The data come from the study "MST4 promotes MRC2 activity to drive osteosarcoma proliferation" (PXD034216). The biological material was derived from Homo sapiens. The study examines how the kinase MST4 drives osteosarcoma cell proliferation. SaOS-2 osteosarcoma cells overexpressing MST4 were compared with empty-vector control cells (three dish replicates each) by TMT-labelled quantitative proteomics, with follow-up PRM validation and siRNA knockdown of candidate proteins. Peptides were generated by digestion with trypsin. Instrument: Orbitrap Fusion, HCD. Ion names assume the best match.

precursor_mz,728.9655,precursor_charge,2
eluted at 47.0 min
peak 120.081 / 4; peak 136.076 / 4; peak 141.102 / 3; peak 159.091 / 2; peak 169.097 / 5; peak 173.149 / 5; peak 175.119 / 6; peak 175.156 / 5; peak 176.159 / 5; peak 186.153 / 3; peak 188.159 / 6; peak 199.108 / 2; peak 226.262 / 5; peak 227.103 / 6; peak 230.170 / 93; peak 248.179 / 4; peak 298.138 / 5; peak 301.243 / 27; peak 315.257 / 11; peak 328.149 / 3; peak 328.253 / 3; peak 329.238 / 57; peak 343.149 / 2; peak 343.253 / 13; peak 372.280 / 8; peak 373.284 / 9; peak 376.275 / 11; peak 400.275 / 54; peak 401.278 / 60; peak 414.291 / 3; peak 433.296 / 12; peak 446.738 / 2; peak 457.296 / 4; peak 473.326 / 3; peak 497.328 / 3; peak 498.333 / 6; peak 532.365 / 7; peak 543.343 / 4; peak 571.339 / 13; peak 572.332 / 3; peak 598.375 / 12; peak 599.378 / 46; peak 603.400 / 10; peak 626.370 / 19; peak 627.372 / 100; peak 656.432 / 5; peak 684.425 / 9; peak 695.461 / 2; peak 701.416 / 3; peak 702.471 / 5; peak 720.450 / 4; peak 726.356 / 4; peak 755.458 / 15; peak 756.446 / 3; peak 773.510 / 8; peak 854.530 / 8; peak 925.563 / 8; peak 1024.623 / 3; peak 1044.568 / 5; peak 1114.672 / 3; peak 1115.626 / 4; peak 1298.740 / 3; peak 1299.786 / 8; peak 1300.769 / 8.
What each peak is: 376.275 y1, 433.296 y2, 532.365 y3, 603.400 y4, 702.471 y5, 773.510 y6, 1114.672 y9, 343.253 b1, 457.296 b2, 571.339 b3, 684.425 b4, 755.458 b5, 854.530 b6, 925.563 b7, 1024.623 b8, 315.257 a1, 543.343 a3, 656.432 a4, 720.450 precursor-NH3 2+, 230.170 whole tag
Leading candidate: [TMT6plex]-INNIAVAVGK[TMT6plex]
Reliability: 0.99
Also possible: none in contention
Chemical formula: C60[13C]8H119N15[15N]2O17
Calculated mass: 1455.9179 Da
Share of listed intensity explained: 31%
Bond coverage: 9 of 9
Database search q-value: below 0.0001
From protein: Integral membrane protein GPR180 (GPR180, Q86V85)
Residues: 58-67
Taxon: Homo sapiens
Measured neutral mass: 1455.916 Da
Residues the ladder does not order: none